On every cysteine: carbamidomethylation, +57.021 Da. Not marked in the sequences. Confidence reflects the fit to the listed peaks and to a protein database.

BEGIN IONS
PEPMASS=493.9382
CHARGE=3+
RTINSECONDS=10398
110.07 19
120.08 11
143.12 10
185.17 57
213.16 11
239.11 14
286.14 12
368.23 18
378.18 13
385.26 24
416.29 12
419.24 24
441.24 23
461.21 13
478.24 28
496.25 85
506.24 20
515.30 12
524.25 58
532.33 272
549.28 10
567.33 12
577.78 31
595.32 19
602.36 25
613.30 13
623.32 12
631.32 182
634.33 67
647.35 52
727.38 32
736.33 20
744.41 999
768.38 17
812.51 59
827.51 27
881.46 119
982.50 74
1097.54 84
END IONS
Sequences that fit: {"LVGLDTHPDFPRL": "secure"}
Formula: C68H106N18O19 | Monoisotopic mass: 1478.7882 Da | Precursor error: +3.1 ppm | Matched intensity: 74% | Bonds covered: 8 of 12 | Measured neutral mass: 1478.793 Da
Peak identities: 110.07 = Imm-H | 120.08 = Imm-F | 185.17 = a2 | 213.16 = b2 | 239.11 = int TH | 286.14 = int GLD | 368.23 = y3-NH3 | 385.26 = y3 | 441.24 = y7++ | 515.30 = y4-NH3 | 532.33 = y4 | 549.28 = y9++ | 634.33 = y11++ | 647.35 = y5 | 727.38 = y6-NH3 | 744.41 = y6 | 881.46 = y7 | 982.50 = y8 | 1097.54 = y9

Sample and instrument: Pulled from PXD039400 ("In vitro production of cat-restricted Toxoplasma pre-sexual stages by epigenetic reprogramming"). The study's record names Homo sapiens and Toxoplasma gondii RH. Sample details: strain: RH AP2XII-1 mAID / AP2XI-2 mAID; material: infected human foreskin fibroblast cells; genotype: AP2XII-1 and AP2XI-2 conditional double knockdown (auxin-inducible degron); treatment: indole-3-acetic acid (AP2 depletion); time: 48 h; medium: DMEM with 10% fetal bovine serum. enzyme=trypsin. The data come from Q Exactive HF.